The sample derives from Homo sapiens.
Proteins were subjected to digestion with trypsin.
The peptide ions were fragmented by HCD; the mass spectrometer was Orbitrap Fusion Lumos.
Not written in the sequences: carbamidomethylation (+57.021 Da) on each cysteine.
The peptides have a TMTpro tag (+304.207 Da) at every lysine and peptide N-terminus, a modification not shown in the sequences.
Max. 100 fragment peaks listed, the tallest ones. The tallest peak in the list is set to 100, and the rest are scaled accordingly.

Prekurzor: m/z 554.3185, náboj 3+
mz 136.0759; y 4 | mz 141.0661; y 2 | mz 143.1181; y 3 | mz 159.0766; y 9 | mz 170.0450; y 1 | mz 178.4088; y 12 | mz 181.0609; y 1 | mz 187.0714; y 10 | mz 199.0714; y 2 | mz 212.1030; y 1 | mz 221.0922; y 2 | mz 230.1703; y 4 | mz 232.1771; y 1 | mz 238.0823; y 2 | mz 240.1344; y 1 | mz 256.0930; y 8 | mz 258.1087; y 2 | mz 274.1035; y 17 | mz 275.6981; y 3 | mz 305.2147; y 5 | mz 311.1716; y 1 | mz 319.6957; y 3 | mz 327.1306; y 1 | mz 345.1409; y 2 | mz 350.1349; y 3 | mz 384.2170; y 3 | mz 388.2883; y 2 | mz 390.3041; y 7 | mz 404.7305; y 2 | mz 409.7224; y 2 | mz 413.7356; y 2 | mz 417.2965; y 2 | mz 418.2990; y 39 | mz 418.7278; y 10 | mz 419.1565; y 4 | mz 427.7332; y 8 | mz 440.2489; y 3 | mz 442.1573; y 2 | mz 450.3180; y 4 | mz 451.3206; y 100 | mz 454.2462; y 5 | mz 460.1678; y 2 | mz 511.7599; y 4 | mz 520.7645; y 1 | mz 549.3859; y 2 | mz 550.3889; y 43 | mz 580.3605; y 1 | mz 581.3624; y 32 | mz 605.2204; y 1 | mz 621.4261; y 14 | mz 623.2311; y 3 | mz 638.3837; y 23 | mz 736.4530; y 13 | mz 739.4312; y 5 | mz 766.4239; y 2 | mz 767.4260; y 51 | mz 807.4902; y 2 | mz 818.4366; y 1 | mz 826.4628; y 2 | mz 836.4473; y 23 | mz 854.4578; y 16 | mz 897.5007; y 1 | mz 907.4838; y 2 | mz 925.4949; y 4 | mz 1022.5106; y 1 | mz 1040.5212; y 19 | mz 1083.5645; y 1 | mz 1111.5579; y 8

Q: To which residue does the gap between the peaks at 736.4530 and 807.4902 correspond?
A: A gap of 71.0372 fits alanine (A), residue mass 71.0371.

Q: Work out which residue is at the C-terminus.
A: Residue: lysine (K).

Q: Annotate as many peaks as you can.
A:
mz,ion
136.0759,immonium Y
141.0661,int(SA-H2O)
159.0766,int(SA)
187.0714,int(GE)
221.0922,int(YG)
256.0930,int(GES-H2O)
258.1087,int(ADA)
274.1035,int(GES)
275.6981,y2 2+
305.2147,tag ion
345.1409,int(GESA)
350.1349,int(YGE)
390.3041,a1
418.2990,b1
451.3206,y1
550.3889,y2
581.3624,b2
621.4261,y3
638.3837,b3
736.4530,y4
739.4312,a4
767.4260,b4
807.4902,y5
826.4628,a5
836.4473,b5-H2O
854.4578,b5
897.5007,a6
907.4838,b6-H2O
925.4949,b6
1022.5106,b7-H2O
1040.5212,b7
1083.5645,a8
1111.5579,b8

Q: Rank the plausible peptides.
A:
1. IYGESADAVK | 99%

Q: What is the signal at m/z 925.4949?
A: m/z 925.4949: b6, the first 6 residues (IYGESA), charge 1+.

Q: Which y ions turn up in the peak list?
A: y1, y2, y3, y4 and y5.

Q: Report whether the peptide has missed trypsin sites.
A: Zero.

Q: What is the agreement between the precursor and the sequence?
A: Error in ppm: +0.5 (calculated m/z 554.3182).